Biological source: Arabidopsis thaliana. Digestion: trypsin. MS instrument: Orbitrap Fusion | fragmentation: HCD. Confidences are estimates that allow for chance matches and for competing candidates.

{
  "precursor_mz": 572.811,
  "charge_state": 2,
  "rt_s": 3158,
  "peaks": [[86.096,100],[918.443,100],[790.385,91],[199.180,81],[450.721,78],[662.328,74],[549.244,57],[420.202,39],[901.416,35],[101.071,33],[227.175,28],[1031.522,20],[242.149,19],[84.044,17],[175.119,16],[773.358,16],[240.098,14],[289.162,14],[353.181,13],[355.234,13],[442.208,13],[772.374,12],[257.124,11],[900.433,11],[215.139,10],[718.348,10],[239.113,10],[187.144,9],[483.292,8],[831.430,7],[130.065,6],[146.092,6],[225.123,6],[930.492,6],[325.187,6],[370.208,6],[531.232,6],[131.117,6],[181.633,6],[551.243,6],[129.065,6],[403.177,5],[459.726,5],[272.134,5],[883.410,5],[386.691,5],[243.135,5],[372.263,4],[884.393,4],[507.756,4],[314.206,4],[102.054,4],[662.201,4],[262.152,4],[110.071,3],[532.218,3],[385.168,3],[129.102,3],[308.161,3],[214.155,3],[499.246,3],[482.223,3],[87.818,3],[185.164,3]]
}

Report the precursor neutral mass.
1143.607 Da, the result of (m/z minus 1.00728) times 2.

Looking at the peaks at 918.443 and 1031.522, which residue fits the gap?
Spacing 113.079 -> leucine or isoleucine (L/I), residue mass 113.084.

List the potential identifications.
* ILQQLEMNR	99%

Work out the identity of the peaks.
[(175.12, "y1"), (289.16, "y2"), (420.20, "y3"), (549.24, "y4"), (662.33, "y5"), (790.39, "y6"), (918.44, "y7"), (459.73, "y7++"), (1031.52, "y8"), (227.18, "b2"), (355.23, "b3"), (483.29, "b4"), (272.13, "y2-NH3"), (403.18, "y3-NH3"), (531.23, "y4-H2O"), (532.22, "y4-NH3"), (772.37, "y6-H2O"), (773.36, "y6-NH3"), (386.69, "y6-H2O++"), (900.43, "y7-H2O"), (901.42, "y7-NH3"), (450.72, "y7-H2O++"), (507.76, "y8-NH3++"), (199.18, "a2"), (214.16, "LQ-CO internal"), (215.14, "LE-CO internal"), (225.12, "LE-H2O internal"), (242.15, "LQ internal"), (243.14, "LE internal"), (257.12, "QQ internal"), (370.21, "LQQ internal"), (84.04, "immonium E-H2O"), (86.10, "immonium L/I"), (101.07, "immonium Q"), (102.05, "immonium E")]

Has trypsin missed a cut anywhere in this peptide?
None.

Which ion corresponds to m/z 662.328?
m/z 662.328 corresponds to y5, i.e. the last 5 residues (LEMNR), charge 1+.

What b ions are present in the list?
b2, b3 and b4.

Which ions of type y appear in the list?
y1, y2, y3, y4, y5, y6, y7 and y8.